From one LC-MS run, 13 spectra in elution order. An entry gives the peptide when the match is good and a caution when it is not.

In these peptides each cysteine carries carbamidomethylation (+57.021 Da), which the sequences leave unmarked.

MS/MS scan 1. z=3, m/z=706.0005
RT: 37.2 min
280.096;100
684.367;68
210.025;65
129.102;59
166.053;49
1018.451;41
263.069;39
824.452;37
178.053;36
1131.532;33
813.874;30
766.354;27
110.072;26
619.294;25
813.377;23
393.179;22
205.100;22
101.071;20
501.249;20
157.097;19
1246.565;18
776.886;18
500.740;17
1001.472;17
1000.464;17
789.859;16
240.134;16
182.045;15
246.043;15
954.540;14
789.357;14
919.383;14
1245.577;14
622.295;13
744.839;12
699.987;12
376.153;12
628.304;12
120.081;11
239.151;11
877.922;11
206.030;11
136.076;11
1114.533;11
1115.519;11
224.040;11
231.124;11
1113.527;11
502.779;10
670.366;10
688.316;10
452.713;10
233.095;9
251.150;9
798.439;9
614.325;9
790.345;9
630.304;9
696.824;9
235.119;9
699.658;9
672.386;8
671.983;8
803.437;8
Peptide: TMQKHLEMNPHFGSHRY with an M+3 precursor, more likely than not, 70%; or TMQKHLEMN[+0.9840]PHFGSHRY with an M+2 precursor, less likely, 15%
A deamidated peptide is hard to tell from a heavier isotope of the unmodified one.
Assignments, assuming the first: y5 619.294, y6 766.354, y8 1000.464, y8++ 500.740, y9 1114.533, y10 1245.577, b2 233.095, b9 1113.527, a2 205.100, immonium Q 101.071, immonium H 110.072, immonium F 120.081, immonium Y 136.076, y8 13C 1001.472

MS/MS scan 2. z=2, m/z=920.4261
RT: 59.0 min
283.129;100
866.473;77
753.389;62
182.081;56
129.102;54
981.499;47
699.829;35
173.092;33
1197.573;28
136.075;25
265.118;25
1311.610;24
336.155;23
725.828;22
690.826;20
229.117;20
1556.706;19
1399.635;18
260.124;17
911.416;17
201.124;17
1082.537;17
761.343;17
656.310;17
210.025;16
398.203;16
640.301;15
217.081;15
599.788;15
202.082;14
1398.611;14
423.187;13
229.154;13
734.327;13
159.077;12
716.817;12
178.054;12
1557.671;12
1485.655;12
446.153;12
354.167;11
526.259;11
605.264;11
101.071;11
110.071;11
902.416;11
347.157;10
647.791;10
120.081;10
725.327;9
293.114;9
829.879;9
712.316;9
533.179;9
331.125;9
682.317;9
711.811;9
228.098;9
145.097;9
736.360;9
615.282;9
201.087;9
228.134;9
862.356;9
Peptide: KGPDQNILDTDNSSATY with an M+1 precursor, almost certain, 99%
Modified residues: none
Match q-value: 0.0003
Residues whose order the peaks leave open: K1-D4
Assignments: y1 182.081, y2 283.129, y3 354.167, b4 398.203, b5 526.259, b6 640.301, b7 753.389, b8 866.473, b9 981.499, b10 1082.537, b11 1197.573, b12 1311.610, b12++ 656.310, b13++ 699.829, b15 1556.706, y2-H2O 265.118, y3-H2O 336.155, y4-H2O 423.187, b7-NH3 736.360, b12-NH3++ 647.791, b13-H2O++ 690.826, parent-NH3++ 911.416, int AT-CO 145.097, int SA 159.077, int AT 173.092, int LD-CO 201.124, int NS 202.082, int DT 217.081, int NI 228.134, int LD 229.117, int SAT 260.124, int TDN 331.125, int SSAT 347.157, int DTDN 446.153, immonium Q 101.071, immonium Y 136.075

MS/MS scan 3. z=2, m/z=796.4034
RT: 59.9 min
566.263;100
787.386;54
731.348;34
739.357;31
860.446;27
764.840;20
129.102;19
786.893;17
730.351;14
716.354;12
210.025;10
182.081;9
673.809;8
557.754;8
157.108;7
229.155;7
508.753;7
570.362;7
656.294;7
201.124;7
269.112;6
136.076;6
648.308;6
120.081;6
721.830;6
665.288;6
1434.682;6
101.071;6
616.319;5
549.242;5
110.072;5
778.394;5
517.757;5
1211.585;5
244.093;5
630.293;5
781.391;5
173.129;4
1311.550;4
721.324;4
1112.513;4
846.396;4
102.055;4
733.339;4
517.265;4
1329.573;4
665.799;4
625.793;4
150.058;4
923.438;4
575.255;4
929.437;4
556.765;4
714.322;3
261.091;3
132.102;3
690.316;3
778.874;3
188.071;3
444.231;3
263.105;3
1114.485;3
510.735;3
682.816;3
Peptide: RSMLQDREDQSIL with an M+1 precursor, almost certain, 99%
Modified residues: none
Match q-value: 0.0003
Residues whose order the peaks leave open: S2-Q5
Assignments: y1 132.102, y7 860.446, y12 1434.682, b5 616.319, b6 731.348, b7++ 444.231, b8++ 508.753, b9++ 566.263, b10++ 630.293, b11++ 673.809, b12++ 730.351, b6-NH3 714.322, b9-NH3 1114.485, b9-NH3++ 557.754, b11-NH3 1329.573, parent-H2O++ 786.893, parent-NH3++ 787.386, int SI-CO 173.129, int SI 201.124, int QD 244.093, immonium Q 101.071, immonium E 102.055

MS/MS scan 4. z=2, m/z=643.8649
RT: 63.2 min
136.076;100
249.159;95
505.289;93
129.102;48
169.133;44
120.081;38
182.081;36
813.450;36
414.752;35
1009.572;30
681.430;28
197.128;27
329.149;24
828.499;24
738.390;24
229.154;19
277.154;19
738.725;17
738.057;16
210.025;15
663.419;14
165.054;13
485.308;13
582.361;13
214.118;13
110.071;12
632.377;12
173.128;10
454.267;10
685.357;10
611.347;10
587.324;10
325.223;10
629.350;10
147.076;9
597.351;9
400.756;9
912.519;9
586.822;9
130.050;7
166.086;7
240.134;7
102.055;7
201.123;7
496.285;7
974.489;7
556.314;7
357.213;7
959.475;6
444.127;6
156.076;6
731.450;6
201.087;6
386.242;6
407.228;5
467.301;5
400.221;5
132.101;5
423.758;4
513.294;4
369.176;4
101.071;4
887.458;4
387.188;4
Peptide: LYPVKEKVFY with an M+1 precursor, almost certain, 99%
Modified residues: none
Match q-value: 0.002
Residues whose order the peaks leave open: K7-V8
Assignments: y1 182.081, y2 329.149, y4 556.314, y5 685.357, y6 813.450, y6++ 407.228, y7 912.519, y8 1009.572, y8++ 505.289, y9++ 586.822, b2 277.154, y8-H2O++ 496.285, a2 249.159, int PV-CO 169.133, int PV 197.128, int PVK 325.223, int VKE 357.213, int KEK 386.242, int PVKE 454.267, int VKEK 485.308, int PVKEK 582.361, int PVKEKV 681.430, immonium E 102.055, immonium F 120.081, immonium Y 136.076, y9++ 13C 587.324

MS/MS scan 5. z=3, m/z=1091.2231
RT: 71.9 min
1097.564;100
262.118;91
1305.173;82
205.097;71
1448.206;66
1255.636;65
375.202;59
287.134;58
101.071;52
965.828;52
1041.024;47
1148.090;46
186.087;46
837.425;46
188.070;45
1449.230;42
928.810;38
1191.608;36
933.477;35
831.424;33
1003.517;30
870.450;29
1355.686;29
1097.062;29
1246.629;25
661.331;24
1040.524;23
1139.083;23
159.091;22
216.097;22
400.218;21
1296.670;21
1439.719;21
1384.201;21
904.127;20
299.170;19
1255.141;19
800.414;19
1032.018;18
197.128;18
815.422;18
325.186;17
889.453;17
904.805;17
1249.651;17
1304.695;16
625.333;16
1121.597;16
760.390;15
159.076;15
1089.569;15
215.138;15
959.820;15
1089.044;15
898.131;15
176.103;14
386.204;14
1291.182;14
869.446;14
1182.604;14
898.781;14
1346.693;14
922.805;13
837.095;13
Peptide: ITQQGIKSQHQTKEEQ[+0.9840]SQITSQVTGQIGW with an M+2 precursor, about even, 60%; or ITQQGIKSQHQ[+0.9840]TKEEQSQITSQVTGQIGW with an M+2 precursor, less likely, 10%; or ITQQGIKSQHQTKEEQSQ[+0.9840]ITSQVTGQIGW with an M+2 precursor, less likely, 10%
Assignments, assuming the first: y1 205.097, y2 262.118, y3 375.202, y6 661.331, y7 760.390, b2 215.138, b10 1121.597, b11 1249.651, b11++ 625.333, b16++ 933.477, b18++ 1041.024, b19++ 1097.564, b20++ 1148.090, b21++ 1191.608, b22++ 1255.636, b23++ 1305.173, b24++ 1355.686, b25++ 1384.201, b26++ 1448.206, y8-H2O 870.450, b2-H2O 197.128, b3-H2O 325.186, b18-H2O++ 1032.018, b19-NH3++ 1089.044, b20-H2O++ 1139.083, b21-H2O++ 1182.604, b22-H2O++ 1246.629, b23-NH3++ 1296.670, b24-H2O++ 1346.693, b26-NH3++ 1439.719, int TG 159.076, int QG 186.087, int SQ 216.097, int TGQ 287.134, int QGI 299.170, int QVTG 386.204, int TGQI 400.218, immonium Q 101.071, immonium W 159.091

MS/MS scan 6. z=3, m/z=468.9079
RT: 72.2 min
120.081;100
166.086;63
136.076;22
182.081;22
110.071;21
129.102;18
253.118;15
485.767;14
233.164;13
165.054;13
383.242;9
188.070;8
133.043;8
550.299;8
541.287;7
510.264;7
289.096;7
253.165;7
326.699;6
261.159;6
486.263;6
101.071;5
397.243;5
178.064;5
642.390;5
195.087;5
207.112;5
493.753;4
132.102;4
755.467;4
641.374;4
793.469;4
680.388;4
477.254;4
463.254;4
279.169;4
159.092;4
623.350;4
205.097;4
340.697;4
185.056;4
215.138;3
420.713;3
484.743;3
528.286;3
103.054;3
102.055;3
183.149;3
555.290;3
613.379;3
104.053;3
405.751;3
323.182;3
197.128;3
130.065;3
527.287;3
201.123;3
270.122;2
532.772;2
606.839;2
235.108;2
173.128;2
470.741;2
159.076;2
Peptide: HGKPIFICQASF, almost certain, 99%
Modified residues: only the fixed ones
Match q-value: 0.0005
Residues whose order the peaks leave open: H1-G2, P4-F6
Assignments: y1 166.086, y2 253.118, b2 195.087, b3 323.182, b6 680.388, b6++ 340.697, b7 793.469, b7++ 397.243, b8++ 477.254, b9++ 541.287, y2-H2O 235.108, b9-NH3++ 532.772, int AS 159.076, int IF-CO 233.164, int IF 261.159, int CQ 289.096, immonium Q 101.071, immonium H 110.071, immonium F 120.081, immonium C(cam) 133.043

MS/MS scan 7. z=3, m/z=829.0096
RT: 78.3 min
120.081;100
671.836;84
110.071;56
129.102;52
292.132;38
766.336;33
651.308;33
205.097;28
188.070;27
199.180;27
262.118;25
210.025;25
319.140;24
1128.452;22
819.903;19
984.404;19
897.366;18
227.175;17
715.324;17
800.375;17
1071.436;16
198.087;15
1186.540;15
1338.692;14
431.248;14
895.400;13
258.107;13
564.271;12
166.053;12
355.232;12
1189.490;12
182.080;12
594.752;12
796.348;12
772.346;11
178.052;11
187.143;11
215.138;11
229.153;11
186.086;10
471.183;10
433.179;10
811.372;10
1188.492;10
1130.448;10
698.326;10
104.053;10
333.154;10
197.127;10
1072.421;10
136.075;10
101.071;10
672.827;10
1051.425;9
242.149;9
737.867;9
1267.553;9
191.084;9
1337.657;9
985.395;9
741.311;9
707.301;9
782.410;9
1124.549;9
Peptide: GSASNAGSGSGFNGGFGSSMDSKSSGW with an M+2 precursor, about even, 55%; or GSASNAGSGSGFN[+0.9840]GGFGSSMDSKSSGW with an M+1 precursor, less likely, 30%; or GSASN[+0.9840]AGSGSGFNGGFGSSMDSKSSGW with an M+1 precursor, less likely, 5%
A deamidated peptide is hard to tell from a heavier isotope of the unmodified one.
Assignments, assuming the first: y1 205.097, y2 262.118, y5 564.271, y6 651.308, y7 766.336, y8 897.366, y9 984.404, y10 1071.436, y11 1128.452, b3-H2O 198.087, b6-NH3 471.183, int GFN 319.140, immonium M 104.053, immonium F 120.081

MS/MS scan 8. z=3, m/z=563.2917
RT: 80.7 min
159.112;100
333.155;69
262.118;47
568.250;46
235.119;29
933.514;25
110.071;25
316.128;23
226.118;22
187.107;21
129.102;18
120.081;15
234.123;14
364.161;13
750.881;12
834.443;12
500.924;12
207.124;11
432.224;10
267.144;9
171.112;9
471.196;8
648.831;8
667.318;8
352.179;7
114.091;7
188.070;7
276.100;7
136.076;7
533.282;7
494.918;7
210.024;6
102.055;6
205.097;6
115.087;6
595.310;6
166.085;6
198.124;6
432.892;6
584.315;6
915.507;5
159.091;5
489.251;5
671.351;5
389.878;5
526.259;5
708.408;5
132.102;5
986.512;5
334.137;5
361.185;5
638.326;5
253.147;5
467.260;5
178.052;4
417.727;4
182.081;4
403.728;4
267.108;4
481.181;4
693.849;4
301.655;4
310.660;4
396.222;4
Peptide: SVPQIGHSTLVPHEW with an M+1 precursor, almost certain, 99%
Modified residues: none
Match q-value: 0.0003
Residues whose order the peaks leave open: S1-V2, P3-Q4, I5-L10
Assignments: y1 205.097, y2 334.137, y3 471.196, y4 568.250, y5 667.318, y11++ 638.326, y13++ 750.881, y13+++ 500.924, b2 187.107, y2-H2O 316.128, y7-H2O++ 432.224, y12-NH3++ 693.849, a2 159.112, int PHE 364.161, int PQIG 396.222, int PQIGH 533.282, immonium E 102.055, immonium H 110.071, immonium W 159.091

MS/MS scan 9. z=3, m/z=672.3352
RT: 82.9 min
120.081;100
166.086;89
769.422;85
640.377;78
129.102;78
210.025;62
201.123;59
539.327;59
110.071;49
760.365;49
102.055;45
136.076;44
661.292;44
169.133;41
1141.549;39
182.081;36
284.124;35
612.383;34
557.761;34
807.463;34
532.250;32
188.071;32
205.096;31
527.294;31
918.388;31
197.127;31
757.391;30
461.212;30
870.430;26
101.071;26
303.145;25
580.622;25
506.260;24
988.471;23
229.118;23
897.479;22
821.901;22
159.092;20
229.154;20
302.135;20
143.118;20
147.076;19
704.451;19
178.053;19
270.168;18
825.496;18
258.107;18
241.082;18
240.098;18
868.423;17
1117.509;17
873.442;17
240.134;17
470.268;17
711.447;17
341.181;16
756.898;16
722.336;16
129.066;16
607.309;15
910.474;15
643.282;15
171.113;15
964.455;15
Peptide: ERIAGLEQEDLVEAHGTF with an M+1 precursor, almost certain, 99%
Modified residues: none
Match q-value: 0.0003
Residues whose order the peaks leave open: E1-A4, H15-T17
Assignments: y1 166.086, y4 461.212, y5 532.250, y6 661.292, y7 760.365, y8 873.442, y9 988.471, y10 1117.509, b4 470.268, b5 527.294, b6 640.377, b7 769.422, b8 897.479, b10 1141.549, y6-H2O 643.282, a1 102.055, a6 612.383, immonium Q 101.071, immonium H 110.071, immonium F 120.081

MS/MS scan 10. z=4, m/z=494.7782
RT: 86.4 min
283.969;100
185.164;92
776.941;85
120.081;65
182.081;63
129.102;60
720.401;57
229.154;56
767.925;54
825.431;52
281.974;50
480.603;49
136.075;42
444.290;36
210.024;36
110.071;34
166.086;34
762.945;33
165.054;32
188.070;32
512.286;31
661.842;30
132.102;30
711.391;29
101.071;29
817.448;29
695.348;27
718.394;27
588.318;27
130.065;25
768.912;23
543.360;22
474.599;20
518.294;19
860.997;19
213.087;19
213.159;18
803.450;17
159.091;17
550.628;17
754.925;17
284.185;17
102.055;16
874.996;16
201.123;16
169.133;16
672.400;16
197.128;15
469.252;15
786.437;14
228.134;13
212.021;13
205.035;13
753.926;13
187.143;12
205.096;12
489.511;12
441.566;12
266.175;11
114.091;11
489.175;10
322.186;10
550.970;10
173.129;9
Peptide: LVIDFDRTTKNEVVGRL with an M+1 precursor, almost certain, 99%
Modified residues: none
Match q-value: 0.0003
Residues whose order the peaks leave open: L1-V2, F5-K10, V14-R16
Assignments: y1 132.102, y4 444.290, y5 543.360, y6 672.400, y7 786.437, y13++ 767.925, y13+++ 512.286, y14++ 825.431, y14+++ 550.628, y15+++ 588.318, b2 213.159, y1-H2O 114.091, a2 185.164, immonium E 102.055, immonium F 120.081

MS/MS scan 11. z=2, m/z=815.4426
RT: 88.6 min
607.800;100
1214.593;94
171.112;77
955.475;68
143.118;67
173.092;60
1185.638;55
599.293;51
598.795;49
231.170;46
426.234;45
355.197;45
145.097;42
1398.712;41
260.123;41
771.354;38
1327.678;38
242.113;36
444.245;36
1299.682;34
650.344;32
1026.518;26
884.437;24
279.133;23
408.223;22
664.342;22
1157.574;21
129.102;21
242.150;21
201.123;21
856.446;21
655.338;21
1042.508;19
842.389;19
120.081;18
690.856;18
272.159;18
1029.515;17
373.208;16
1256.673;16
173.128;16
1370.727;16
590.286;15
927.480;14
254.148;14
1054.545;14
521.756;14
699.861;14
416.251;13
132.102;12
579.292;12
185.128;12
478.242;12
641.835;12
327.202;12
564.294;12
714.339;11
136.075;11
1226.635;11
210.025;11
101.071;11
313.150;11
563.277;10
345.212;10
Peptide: TASLAPRMSNQGIAVL with an M+1 precursor, almost certain, 99%
Modified residues: none
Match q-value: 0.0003
Residues whose order the peaks leave open: T1-A2, P6-N10
Assignments: y1 132.102, y2 231.170, y11 1185.638, y12 1256.673, b2 173.092, b3 260.123, b4 373.208, b5 444.245, b10 1029.515, b11 1157.574, b11++ 579.292, b12 1214.593, b12++ 607.800, b13 1327.678, b13++ 664.342, b14 1398.712, b14++ 699.861, b3-H2O 242.113, b4-H2O 355.197, b5-H2O 426.234, b12-H2O++ 598.795, b12-NH3++ 599.293, b13-H2O++ 655.338, b14-H2O++ 690.856, a2 145.097, a4 345.212, a5 416.251, a13 1299.682, a14 1370.727, int GI-CO 143.118, int GI 171.112, int SL-CO 173.128, int LA 185.128, int SL 201.123, int GIA 242.150, int ASL-H2O 254.148, int ASL 272.159, int PRMSNQ 714.339, immonium Q 101.071

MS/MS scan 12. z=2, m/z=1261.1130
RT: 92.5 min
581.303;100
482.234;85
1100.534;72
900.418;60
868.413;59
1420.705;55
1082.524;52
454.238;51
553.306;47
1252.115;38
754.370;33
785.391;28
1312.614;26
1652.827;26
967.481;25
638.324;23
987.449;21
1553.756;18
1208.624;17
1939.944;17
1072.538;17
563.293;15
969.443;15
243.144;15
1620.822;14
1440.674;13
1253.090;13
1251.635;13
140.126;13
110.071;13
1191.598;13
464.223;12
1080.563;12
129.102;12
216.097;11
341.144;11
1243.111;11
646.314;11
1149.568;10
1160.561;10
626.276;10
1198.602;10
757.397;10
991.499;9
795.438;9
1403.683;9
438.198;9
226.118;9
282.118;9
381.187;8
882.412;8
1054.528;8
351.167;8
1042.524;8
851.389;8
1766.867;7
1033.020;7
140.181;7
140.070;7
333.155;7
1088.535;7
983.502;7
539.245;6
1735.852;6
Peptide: SLSGHVGFDSLPDQLVNKSTSQGF with an M+1 precursor, highly likely, 90%
Modified residues: none
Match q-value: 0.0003
Residues whose order the peaks leave open: S1-L2, S3-G4, P12-D13, G23-F24
Assignments: y3 351.167, y4 438.198, y5 539.245, y6 626.276, y7 754.370, y8 868.413, y9 967.481, y10 1080.563, y11 1208.624, y13 1420.705, y15 1620.822, y16 1735.852, y18 1939.944, y20++ 1088.535, y22++ 1160.561, b5 482.234, b6 581.303, b7 638.324, b8 785.391, b9 900.418, b10 987.449, b11 1100.534, b13 1312.614, b14 1440.674, b15 1553.756, b16 1652.827, b17 1766.867, b19++ 991.499, b22++ 1149.568, y3-H2O 333.155, y8-NH3 851.389, y11-NH3 1191.598, y13-NH3 1403.683, b5-H2O 464.223, b6-H2O 563.293, b9-H2O 882.412, b10-H2O 969.443, b11-H2O 1082.524, b20-H2O++ 1033.020, a5 454.238, a6 553.306, a8 757.397, a11 1072.538, parent-NH3++ 1252.115, int SQ 216.097, int NK 243.144, int SGH 282.118, int PDQ 341.144, int SGHV 381.187, immonium H 110.071

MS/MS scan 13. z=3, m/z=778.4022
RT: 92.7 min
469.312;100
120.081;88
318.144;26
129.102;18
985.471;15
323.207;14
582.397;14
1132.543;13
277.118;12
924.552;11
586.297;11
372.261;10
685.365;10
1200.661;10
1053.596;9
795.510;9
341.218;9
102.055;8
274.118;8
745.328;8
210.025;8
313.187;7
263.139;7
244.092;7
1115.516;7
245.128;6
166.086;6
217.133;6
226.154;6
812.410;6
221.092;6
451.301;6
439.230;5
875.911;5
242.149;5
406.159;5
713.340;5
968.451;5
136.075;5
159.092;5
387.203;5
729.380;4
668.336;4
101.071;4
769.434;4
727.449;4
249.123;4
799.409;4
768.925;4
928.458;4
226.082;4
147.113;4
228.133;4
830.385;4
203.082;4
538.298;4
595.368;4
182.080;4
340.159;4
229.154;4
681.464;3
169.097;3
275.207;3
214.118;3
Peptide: FPAGNVVNEGFFEENVLPPKK with an M+1 precursor, almost certain, 98%
Modified residues: none
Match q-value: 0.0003
Residues whose order the peaks leave open: F1-P2, A3-V6
Assignments: y1 147.113, y2 275.207, y3 372.261, y4 469.312, y5 582.397, y6 681.464, y7 795.510, y8 924.552, y9 1053.596, y10 1200.661, b2 245.128, b6 586.297, b7 685.365, b8 799.409, b9 928.458, b10 985.471, b11 1132.543, y1-H2O 129.102, y4-H2O 451.301, b7-NH3 668.336, b10-NH3 968.451, b11-NH3 1115.516, a2 217.133, int PA 169.097, int NV 214.118, int NE-H2O 226.082, int PK 226.154, int NE 244.092, int FE-CO 249.123, int FE 277.118, int NVV 313.187, int PPK 323.207, int PAGN 340.159, int FEE 406.159, int PAGNV 439.230, int PAGNVV 538.298, immonium E 102.055, immonium F 120.081

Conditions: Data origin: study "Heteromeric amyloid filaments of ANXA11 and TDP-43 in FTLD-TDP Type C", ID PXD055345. The specimen is from Homo sapiens. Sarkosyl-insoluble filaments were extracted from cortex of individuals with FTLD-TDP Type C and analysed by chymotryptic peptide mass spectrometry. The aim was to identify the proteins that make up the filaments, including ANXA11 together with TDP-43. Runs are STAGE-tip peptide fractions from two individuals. Sample details: material: prefrontal cortex, sarkosyl-insoluble filament extract; clinical group: FTLD-TDP type C; extract: sarkosyl-insoluble, chymotrypsin digest; fraction: 1. enzyme=chymotrypsin. Spectra from Q Exactive Plus, fragmentation method HCD.